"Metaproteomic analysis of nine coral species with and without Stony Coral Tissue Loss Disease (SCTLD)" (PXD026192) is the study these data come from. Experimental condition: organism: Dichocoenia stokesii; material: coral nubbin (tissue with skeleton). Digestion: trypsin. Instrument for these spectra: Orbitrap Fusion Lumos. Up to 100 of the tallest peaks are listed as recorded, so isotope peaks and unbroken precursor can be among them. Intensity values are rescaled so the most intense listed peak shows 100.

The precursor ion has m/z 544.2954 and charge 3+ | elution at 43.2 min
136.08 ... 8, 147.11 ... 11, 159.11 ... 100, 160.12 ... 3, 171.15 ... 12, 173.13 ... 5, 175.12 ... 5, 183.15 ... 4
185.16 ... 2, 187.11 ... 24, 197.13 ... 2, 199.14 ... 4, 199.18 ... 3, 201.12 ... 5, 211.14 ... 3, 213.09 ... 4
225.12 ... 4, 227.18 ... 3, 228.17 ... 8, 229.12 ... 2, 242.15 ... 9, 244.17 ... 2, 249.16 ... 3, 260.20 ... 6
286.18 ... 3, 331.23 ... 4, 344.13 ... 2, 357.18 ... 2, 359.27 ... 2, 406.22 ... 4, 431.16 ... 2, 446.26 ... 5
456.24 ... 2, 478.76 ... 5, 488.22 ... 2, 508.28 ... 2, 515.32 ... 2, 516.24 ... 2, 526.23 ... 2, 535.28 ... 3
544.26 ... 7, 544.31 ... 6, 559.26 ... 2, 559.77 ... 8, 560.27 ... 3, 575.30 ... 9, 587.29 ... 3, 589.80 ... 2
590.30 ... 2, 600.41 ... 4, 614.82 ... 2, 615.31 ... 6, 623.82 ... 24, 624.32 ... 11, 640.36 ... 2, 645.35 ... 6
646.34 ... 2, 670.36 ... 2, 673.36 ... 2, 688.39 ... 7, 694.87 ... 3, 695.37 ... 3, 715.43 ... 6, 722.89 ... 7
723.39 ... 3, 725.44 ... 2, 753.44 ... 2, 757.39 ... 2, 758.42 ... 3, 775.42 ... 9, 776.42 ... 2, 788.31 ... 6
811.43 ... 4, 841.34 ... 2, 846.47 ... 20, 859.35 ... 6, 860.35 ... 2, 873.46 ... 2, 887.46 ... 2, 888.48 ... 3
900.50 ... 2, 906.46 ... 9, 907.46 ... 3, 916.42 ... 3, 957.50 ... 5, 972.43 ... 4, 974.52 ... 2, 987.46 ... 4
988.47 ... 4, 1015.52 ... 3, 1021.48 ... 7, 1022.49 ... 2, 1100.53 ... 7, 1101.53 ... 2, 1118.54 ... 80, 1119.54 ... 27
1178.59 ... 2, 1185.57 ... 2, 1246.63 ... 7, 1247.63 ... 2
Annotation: no ion series assigned
Assignment: no reliable match
Neutral mass: 1629.864 Da